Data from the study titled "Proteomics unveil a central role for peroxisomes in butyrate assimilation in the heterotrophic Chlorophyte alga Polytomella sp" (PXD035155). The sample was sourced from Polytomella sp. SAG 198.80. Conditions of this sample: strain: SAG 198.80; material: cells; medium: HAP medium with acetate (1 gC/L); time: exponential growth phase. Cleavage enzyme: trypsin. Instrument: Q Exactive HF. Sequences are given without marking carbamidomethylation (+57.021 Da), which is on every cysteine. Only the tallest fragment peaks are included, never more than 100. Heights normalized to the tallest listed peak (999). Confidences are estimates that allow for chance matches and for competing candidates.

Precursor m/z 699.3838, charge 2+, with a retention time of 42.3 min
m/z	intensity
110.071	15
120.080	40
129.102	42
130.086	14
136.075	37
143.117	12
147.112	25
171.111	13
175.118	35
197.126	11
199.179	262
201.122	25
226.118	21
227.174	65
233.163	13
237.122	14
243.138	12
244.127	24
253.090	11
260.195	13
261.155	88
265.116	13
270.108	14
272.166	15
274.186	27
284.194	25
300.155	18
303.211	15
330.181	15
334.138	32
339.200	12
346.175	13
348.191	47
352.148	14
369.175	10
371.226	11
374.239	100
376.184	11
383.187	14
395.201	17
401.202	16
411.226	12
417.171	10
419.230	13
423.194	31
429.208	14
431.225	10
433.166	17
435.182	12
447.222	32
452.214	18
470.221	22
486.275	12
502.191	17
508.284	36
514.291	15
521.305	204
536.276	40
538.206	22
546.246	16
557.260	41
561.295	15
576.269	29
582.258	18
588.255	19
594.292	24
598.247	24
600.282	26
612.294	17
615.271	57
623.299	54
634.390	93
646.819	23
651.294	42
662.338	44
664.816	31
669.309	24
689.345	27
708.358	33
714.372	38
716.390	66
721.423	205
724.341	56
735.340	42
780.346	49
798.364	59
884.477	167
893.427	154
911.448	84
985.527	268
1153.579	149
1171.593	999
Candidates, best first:
1) LIGETYSLFLNK - 99%
Modified residues: none
Error: -5.1 ppm
Matched intensity: 64%
Cleavages seen: 10 of 11
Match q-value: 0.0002
From protein: Uncharacterized protein (PPAR00522_LOCUS3535, A0A7S0URC0)
Measured neutral mass: 1396.753 Da
Order not shown by the fragments: none
Fragment ions:
147.11 y1
261.16 y2
374.24 y3
521.31 y4
634.39 y5
721.42 y6
884.48 y7
985.53 y8
1171.59 y10
227.17 b2
284.19 b3
514.29 b5
129.10 y1-H2O
130.09 y1-NH3
244.13 y2-NH3
1153.58 y10-H2O
199.18 a2
143.12 internal IG-CO
171.11 internal IG
201.12 internal SL
237.12 internal TY-CO
265.12 internal TY
300.16 internal IGE
330.18 internal SLF-H2O
334.14 internal TYS-H2O
348.19 internal SLF
352.15 internal TYS
401.20 internal IGET
120.08 imm(F)
136.08 imm(Y)